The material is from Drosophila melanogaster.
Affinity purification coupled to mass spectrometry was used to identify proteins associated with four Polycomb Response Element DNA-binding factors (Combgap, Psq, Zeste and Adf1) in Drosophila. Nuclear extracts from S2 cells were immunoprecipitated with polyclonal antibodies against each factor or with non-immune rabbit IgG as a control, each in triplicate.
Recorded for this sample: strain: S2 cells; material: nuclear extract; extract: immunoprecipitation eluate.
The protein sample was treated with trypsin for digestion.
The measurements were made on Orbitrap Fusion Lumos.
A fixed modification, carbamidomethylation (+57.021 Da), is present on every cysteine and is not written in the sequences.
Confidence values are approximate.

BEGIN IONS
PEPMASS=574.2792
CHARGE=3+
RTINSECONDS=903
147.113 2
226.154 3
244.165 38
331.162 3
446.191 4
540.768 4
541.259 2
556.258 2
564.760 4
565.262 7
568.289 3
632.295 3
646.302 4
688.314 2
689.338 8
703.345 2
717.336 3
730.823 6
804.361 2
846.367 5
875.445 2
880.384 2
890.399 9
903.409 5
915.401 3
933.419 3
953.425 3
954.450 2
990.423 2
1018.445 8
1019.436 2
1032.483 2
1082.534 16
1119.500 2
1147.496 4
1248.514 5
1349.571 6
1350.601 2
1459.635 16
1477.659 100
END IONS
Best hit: KTEESAAESVDSKDPK
Estimated confidence: 99%
PTMs: none
Molecular formula: C70H117N19O31
Monoisotopic mass: 1719.8163 Da
Error: -0.3 ppm
Share of listed intensity explained: 66%
Cleavages seen: 8 of 15
Species: Drosophila melanogaster
Precursor neutral mass: 1719.816 Da
Peak labels:
  1477.659 b14
  244.165 y2
  1459.635 b14-H2O
  689.338 y6
  730.823 b14-NH3^2
  646.302 b6
  1147.496 b11
  226.154 y2-H2O
  717.336 b7
  915.401 b9-H2O
  331.162 int. DSK
  933.419 b9
  875.445 y8
  147.113 y1
  1032.483 b10